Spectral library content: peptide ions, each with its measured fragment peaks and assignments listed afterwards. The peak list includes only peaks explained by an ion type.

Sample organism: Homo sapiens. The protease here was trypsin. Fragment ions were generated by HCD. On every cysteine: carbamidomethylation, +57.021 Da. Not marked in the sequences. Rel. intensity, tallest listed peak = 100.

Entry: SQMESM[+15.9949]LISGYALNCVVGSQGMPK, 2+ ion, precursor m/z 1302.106
  147.113  12 [y1]
  216.097  50 [b2]
  226.155  23 [y2-18]
  235.074  22 [int. SM[+15.9949]]
  244.165  75 [y2]
  261.090  21 [int. ME]
  348.120  15 [int. MES]
  348.159  26 [int. SM[+15.9949]L]
  374.150  10 [int. NCV]
  375.207  13 [y3]
  389.147  19 [int. QME]
  432.227  12 [y4]
  476.181  19 [b4]
  495.155  15 [int. MESM[+15.9949]]
  560.286  19 [y5]
  692.235  16 [b6-18]
  704.340  100 [y7]
  710.246  17 [b6]
  795.333  11 [a7]
  803.401  35 [y8]
  823.327  27 [b7]
  1062.497  11 [y10]
  1176.532  32 [y11]
  1226.499  17 [b11-17]
  1360.652  32 [y13]
  1580.725  19 [y15]
  1581.724  20 [y15 isotope]
  1667.777  50 [y16]
  1668.786  56 [y16 isotope]
Confidence: 0.98

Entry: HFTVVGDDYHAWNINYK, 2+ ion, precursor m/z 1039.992
  110.071  46 [H immonium]
  120.081  6 [F immonium]
  129.102  5 [y1-18]
  147.113  8 [y1]
  249.123  5 [int. FT]
  257.139  69 [a2]
  285.134  100 [b2]
  301.130  5 [int. YH]
  310.176  10 [y2]
  368.171  8 [b3-18]
  372.166  5 [int. YHA]
  386.182  23 [b3]
  407.192  5 [y3-17]
  424.218  19 [y3]
  457.254  7 [a4]
  467.240  16 [b4-18]
  485.250  17 [b4]
  537.302  9 [y4]
  556.323  6 [a5]
  566.307  3 [b5-18]
  584.319  12 [b5]
  586.261  7 [b10^2+]
  621.779  7 [b11^2+]
  651.344  11 [y5]
  756.361  5 [b7]
  771.840  8 [b13^2+]
  837.424  13 [y6]
  908.462  10 [y7]
  958.422  8 [b16-17^2+]
  1034.451  7 [b9]
  1045.524  8 [y8]
  1171.512  10 [b10]
  1208.585  7 [y9]
  1242.556  7 [b11]
  1323.610  5 [y10]
  1495.660  11 [y12]
Confidence: 0.99

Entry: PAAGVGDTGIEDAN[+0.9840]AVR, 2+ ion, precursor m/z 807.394
  141.103  21 [a2]
  169.098  28 [b2]
  175.120  12 [y1]
  240.136  48 [b3]
  297.156  55 [b4]
  345.226  18 [y3]
  368.233  29 [a5]
  396.227  45 [b5]
  460.256  17 [y4]
  531.295  24 [y5]
  568.272  26 [b7]
  798.395  21 [precursor-18^2+]
  945.488  16 [y9]
  1046.522  45 [y10]
  1218.573  100 [y12]
  1374.681  18 [y14]
  1445.715  17 [y15]
Confidence: 0.99

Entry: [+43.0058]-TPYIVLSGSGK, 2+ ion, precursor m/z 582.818
  84.081  7 [K-17 immonium]
  86.097  15 [L/I immonium]
  117.066  3 [a1]
  129.102  11 [y1-18]
  130.087  4 [y1-17]
  136.076  24 [Y immonium]
  145.061  7 [b1]
  147.113  7 [y1]
  185.165  3 [int. IV-28]
  187.108  3 [y2-17]
  201.123  7 [int. LS]
  204.134  8 [y2]
  213.160  3 [int. IV]
  224.103  10 [b2-18]
  233.129  59 [int. PY-28]
  242.114  6 [b2]
  249.159  13 [int. YI-28]
  261.123  58 [int. PY]
  277.155  5 [int. YI]
  291.165  7 [y3]
  348.188  14 [y4]
  374.207  28 [int. PYI]
  376.222  3 [int. YIV]
  377.182  4 [a3]
  405.176  8 [b3]
  435.220  40 [y5]
  510.790  52 [y10^2+]
  518.263  3 [b4]
  530.293  3 [y6-18]
  548.304  47 [y6]
  617.328  3 [b5]
  647.373  100 [y7]
  760.457  98 [y8]
  923.520  40 [y9]
  1020.576  10 [y10]
Confidence: 0.99

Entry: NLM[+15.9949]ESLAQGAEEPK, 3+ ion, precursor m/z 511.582
  101.071  39 [Q immonium]
  102.055  10 [E immonium]
  129.066  13 [int. GA]
  129.102  36 [y1-18]
  130.086  8 [y1-17]
  147.113  19 [y1]
  200.103  15 [int. AQ]
  200.139  18 [a2]
  201.088  7 [int. AE]
  226.155  16 [y2-18]
  228.134  9 [b2]
  244.165  100 [y2]
  258.109  5 [int. GAE]
  259.094  6 [int. EE]
  277.085  16 [int. M[+15.9949]E]
  346.107  10 [int. M[+15.9949]ES-18]
  355.197  21 [y3-18]
  364.115  7 [int. M[+15.9949]ES]
  370.682  21 [y7-18^2+]
  373.208  8 [y3]
  375.169  12 [b3]
  484.240  6 [y4-18]
  487.181  5 [b4-17]
  502.251  16 [y4]
  504.210  10 [b4]
  573.232  15 [b5-18]
  591.243  18 [b5]
  630.309  84 [y6]
  686.316  17 [b6-18]
  704.326  11 [b6]
  740.356  7 [y7-18]
  741.341  38 [y7-17]
  758.366  20 [y7]
  829.404  10 [y8]
Confidence: 0.99